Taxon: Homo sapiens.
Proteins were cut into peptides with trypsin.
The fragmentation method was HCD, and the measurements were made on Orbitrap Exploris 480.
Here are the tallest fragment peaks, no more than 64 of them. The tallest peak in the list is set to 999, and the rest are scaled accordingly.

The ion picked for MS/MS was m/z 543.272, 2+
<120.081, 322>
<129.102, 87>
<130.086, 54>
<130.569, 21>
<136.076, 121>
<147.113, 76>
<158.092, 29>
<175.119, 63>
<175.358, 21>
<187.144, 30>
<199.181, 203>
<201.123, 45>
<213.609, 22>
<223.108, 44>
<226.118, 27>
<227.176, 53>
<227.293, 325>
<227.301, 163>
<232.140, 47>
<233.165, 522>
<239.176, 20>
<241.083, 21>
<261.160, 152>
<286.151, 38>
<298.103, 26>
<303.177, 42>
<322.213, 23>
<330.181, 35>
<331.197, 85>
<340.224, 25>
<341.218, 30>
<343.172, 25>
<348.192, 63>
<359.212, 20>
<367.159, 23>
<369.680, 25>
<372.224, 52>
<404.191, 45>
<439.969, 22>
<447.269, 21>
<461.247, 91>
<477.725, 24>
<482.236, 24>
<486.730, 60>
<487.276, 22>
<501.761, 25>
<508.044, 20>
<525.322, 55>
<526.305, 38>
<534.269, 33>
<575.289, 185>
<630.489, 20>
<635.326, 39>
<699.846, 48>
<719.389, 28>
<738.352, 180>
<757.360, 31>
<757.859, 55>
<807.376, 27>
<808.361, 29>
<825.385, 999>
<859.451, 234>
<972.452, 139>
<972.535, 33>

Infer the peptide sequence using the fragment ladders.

From precursor m/z 543.272 and charge 2+, the neutral mass comes to 1084.529 Da.

y series, read from the C-terminus, starting from water plus a proton (19.018):
y1 175.119: +156.101 = R
y2 232.140: +57.021 = G
y4 461.247: +229.107 = a gap, perhaps Q + T
y5 575.289: +114.042 = N
y6 738.352: +163.063 = Y
y7 825.385: +87.033 = S
y8 972.452: +147.067 = F
Gap between the last y ion and the whole peptide (MH+): 113.08 = L/I

b ions in order from the N-terminus, measured from a proton (1.007):
b2 261.160: +260.153 = a gap, perhaps F + L/I
b3 348.192: +87.032 = S

Putting the steps together: LFSYN[229.107 Da]GR. This is not a full sequence. L = Leu or Ile.

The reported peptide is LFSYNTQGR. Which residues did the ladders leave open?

The gap of 229.107 is TQ, calculated 229.106.
The peptide's calculated mass is 1084.530 Da.

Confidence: high
Assignments: F immonium at 120.081, Y immonium at 136.076, y1-NH3 at 158.092, y1 at 175.119, y2 at 232.140, a2 at 233.165, b2 at 261.160, b3-H2O at 330.181, y3-NH3 at 343.172, b3 at 348.192, y6^2 at 369.680, y7-H2O^2 at 404.191, y4 at 461.247, y8-H2O^2 at 477.725, y8^2 at 486.730, precursor-H2O^2 at 534.269, y5 at 575.289, y6 at 738.352, y7-H2O at 807.376, y7-NH3 at 808.361, y7 at 825.385, y8 at 972.452